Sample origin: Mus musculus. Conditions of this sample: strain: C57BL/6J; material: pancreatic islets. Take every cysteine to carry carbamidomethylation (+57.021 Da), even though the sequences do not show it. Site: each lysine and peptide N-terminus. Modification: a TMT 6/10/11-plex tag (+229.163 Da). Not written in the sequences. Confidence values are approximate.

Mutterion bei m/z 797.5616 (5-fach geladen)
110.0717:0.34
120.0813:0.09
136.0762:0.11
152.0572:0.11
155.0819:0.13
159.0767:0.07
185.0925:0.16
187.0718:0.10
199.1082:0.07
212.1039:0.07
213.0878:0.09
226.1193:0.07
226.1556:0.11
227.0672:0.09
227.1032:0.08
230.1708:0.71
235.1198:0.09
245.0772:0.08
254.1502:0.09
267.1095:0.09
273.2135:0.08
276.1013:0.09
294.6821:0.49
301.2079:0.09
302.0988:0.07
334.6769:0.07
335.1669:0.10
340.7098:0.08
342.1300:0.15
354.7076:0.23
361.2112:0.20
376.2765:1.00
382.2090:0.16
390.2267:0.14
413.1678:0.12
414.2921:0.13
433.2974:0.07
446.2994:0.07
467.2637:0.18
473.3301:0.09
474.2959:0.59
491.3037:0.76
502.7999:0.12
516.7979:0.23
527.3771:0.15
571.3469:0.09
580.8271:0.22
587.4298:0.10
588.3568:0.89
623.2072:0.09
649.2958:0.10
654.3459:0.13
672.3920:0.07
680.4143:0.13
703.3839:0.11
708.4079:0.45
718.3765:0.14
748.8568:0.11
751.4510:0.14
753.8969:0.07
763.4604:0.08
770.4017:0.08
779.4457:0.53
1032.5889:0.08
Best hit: not identified
Observed mass: 3982.772 Da